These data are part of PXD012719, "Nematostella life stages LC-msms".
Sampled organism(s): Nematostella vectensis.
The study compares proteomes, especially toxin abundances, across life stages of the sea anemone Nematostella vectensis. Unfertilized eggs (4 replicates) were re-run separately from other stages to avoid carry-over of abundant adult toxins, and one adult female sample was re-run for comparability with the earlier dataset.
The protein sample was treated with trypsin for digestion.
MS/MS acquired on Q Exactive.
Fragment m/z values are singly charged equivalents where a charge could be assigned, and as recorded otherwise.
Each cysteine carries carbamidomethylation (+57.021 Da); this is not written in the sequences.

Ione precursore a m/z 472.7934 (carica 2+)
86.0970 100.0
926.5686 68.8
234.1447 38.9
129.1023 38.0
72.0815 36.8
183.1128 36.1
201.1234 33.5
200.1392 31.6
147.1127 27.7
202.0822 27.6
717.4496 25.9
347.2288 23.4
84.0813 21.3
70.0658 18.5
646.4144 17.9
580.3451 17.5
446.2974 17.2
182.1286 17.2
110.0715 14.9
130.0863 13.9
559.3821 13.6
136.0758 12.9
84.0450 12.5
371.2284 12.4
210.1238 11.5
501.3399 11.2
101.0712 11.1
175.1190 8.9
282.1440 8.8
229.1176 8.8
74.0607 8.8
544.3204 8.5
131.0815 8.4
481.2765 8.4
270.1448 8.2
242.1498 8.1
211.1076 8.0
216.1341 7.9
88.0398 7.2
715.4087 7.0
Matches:
#1 QVASLVISK	confident
Formula: C42H77N11O13; Monoisotopic mass: 943.5702 Da; Share of listed intensity explained: 70%; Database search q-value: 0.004; Organism: Nematostella vectensis; Precursor neutral mass: 943.572 Da; Order not fixed by the main ion series: Q1-V2
Assignments: {"y1": 147.1127, "y2": 234.1447, "y3": 347.2288, "y4": 446.2974, "y5": 559.3821, "y6": 646.4144, "y7": 717.4496, "y1-H2O": 129.1023, "y1-NH3": 130.0863, "y2-H2O": 216.1341, "b2-H2O": 210.1238, "b2-NH3": 211.1076, "b3-NH3": 282.1440, "b5-H2O": 481.2765, "b6-H2O": 580.3451, "a1": 101.0712, "a2": 200.1392, "int. SL-H2O": 183.1128, "int. SL": 201.1234, "int. VASL": 371.2284, "V immonium": 72.0815, "Q-NH3 immonium": 84.0450, "K-NH3 immonium": 84.0813, "L/I immonium": 86.0970}